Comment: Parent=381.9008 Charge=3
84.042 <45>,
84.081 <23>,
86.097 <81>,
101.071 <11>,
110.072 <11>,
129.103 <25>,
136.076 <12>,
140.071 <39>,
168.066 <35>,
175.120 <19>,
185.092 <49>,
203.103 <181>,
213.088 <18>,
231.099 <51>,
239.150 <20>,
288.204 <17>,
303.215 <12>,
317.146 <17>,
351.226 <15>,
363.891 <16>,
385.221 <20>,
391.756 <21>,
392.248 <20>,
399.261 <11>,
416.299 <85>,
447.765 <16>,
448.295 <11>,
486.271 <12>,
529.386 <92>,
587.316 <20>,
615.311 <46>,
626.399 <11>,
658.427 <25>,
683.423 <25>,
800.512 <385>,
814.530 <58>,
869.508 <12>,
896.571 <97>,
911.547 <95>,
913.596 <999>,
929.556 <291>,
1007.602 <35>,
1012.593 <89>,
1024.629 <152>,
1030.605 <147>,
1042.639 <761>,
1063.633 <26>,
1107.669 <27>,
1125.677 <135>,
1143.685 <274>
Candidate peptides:
* TEVREIKRI, 99%
Chemical formula: C49H90N16O15
Calculated mass: 1142.6772 Da
Precursor mass error: +3.0 ppm
Protein match: Abnormal spindle-like microcephaly-associated protein (ASPM, Q8IZT6)
Annotated peaks:
288.204 → y2 +RI
416.299 → y3 +K
529.386 → y4 +I
658.427 → y5 +E
814.530 → y6 +R
913.596 → y7 +V
1042.639 → y8 +E
231.099 → b2 +TE
486.271 → b4 +VR
615.311 → b5 +E
1012.593 → b8 +IKR
896.571 → y7-NH3
448.295 → y7-H2O++
1024.629 → y8-H2O
213.088 → b2-H2O
203.103 → a2
587.316 → a5
1143.685 → parent
385.221 → internal EVR
84.081 → K-NH3 immonium
86.097 → L/I immonium

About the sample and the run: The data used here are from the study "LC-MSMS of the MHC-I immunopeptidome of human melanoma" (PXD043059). Species of origin: Homo sapiens. Recorded for this sample: extract: MHC class I immunoprecipitated peptides. No enzymatic digestion preceded the measurement of these peptides. The experiment used orbitrap as its mass spectrometer.